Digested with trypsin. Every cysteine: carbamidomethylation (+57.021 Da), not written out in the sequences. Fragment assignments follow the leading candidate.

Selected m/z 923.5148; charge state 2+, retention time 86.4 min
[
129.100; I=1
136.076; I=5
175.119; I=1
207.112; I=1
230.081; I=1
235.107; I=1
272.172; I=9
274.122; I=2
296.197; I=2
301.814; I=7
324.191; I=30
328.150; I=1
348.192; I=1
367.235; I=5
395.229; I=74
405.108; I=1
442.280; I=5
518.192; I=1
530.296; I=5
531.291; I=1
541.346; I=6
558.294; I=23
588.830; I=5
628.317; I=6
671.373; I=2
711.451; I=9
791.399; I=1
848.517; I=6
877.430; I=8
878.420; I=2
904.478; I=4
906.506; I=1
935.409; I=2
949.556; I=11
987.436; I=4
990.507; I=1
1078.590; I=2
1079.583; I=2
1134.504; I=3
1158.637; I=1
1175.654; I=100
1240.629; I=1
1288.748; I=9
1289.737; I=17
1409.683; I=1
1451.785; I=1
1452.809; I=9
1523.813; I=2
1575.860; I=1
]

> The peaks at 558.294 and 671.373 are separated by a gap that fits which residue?
The residue matching the gap of 113.079 is leucine or isoleucine (L/I), residue mass 113.084.

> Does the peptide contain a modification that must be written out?
Yes, this peptide has cyclisation to pyroglutamate on the N-terminus.

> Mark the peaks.
- 175.119: y1+ +R
- 272.172: y2+ +P
- 442.280: y4+ +GI
- 541.346: y5+ +V
- 711.451: y7+ +GI
- 848.517: y8+ +H
- 949.556: y9+ +T
- 1078.590: y10+ +E
- 1175.654: y11+ +P
- 1288.748: y12+ +L
- 324.191: b3+ +(-17.03)-QVL
- 395.229: b4+ +A
- 558.294: b5+ +Y
- 671.373: b6+ +L
- 531.291: y10-NH3++
- 296.197: a3+
- 367.235: a4+
- 530.296: a5+
- 207.112: internal AY-CO
- 235.107: internal AY
- 328.150: internal PET
- 348.192: internal LAY
- 136.076: Imm-Y

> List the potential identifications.
(-17.03)-QVLAYLPETHGIVGIPR (prob. 0.99)

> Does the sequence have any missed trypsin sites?
No, none.

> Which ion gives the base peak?
m/z 1175.654 is labelled y11+, which refers to the last 11 residues (PETHGIVGIPR), charge 1+.

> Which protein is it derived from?
ER membrane protein complex subunit 1 (SMACR_01299, A0A8S8ZUR7), residues 834 to 850.